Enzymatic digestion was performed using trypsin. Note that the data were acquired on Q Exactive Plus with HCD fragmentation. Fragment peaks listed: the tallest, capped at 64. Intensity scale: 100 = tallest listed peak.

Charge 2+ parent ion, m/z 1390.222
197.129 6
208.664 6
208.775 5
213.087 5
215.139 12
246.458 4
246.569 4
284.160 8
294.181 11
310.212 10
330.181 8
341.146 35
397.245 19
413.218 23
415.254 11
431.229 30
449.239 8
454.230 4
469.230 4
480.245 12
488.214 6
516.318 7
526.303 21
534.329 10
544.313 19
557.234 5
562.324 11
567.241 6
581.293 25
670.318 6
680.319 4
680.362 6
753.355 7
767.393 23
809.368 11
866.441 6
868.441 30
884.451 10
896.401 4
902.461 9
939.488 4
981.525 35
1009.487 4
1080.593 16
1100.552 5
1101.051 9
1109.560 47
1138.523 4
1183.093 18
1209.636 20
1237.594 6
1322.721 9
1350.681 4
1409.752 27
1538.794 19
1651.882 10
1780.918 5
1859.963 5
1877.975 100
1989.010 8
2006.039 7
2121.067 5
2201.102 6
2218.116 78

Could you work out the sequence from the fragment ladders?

The uncharged mass of the precursor at m/z 1390.222 (2+) is 2778.429 Da.

y series from the C-terminal end, starting value H2O + H+ (19.018):
y2 294.181: +275.163 = a gap that fits F + K (order open)
y? 480.245: +186.064 = a gap that fits W, or A + D, or E + G (order open)
y? 581.293: +101.048 = T
y? 680.362: +99.069 = V
y? 767.393: +87.031 = S
y? 868.441: +101.048 = T
y? 981.525: +113.084 = L/I
y? 1080.593: +99.068 = V
y? 1209.636: +129.043 = E
y? 1322.721: +113.085 = L/I
y? 1409.752: +87.031 = S
y? 1538.794: +129.042 = E
y? 1651.882: +113.088 = L/I
y? 1780.918: +129.036 = E
y? 1877.975: +97.057 = P
y? 2006.039: +128.064 = Q
y? 2121.067: +115.028 = D
y? 2218.116: +97.049 = P
Spacing between the final y ion and MH+: 561.32 = a gap of unknown composition

Start at 1.007 (a proton) and follow the b series from the N-terminus:
b2 215.139: +214.132 = a gap that fits L/I + T (order open)
b4 415.254: +200.115 = a gap that fits L/I + S, or T + V (order open)
b5 562.324: +147.070 = F
b? 902.461: +340.137 = a gap of unknown composition

Result: [214.132 Da][200.115 Da]FPDQPELESLEVLTSVT[186.064 Da][275.163 Da], incomplete where a mass is shown. L = Leu or Ile.

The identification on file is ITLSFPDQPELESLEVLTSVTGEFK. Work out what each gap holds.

IT accounts for the 214.132 gap (calc. 214.132).
LS accounts for the 200.115 gap (calc. 200.116).
GE accounts for the 186.064 gap (calc. 186.064).
FK accounts for the 275.163 gap (calc. 275.163).
The whole peptide comes to 2778.422 Da, against 2778.429 measured.

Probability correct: 99%
Marked peaks: b2-H2O 197.129 | internal PD 213.087 | b2 215.139 | y2 294.181 | b3-H2O 310.212 | internal PDQ 341.146 | b4-H2O 397.245 | b4 415.254 | internal TLSF 449.239 | internal PELE 469.230 | y4 480.245 | internal FPDQ 488.214 | a5 534.329 | b5-H2O 544.313 | b5 562.324 | internal PDQPE 567.241 | y5 581.293 | y6 680.362 | y7 767.393 | y8 868.441 | b8-H2O 884.451 | b8 902.461 | y17++ 939.488 | y9 981.525 | y10 1080.593 | y20-H2O++ 1100.552 | y20-NH3++ 1101.051 | y20++ 1109.560 | y21++ 1183.093 | y11 1209.636 | y12 1322.721 | y13 1409.752 | y14 1538.794 | y15 1651.882 | y16 1780.918 | y17-H2O 1859.963 | y17 1877.975 | y18-NH3 1989.010 | y18 2006.039 | y19 2121.067 | y20-NH3 2201.102 | y20 2218.116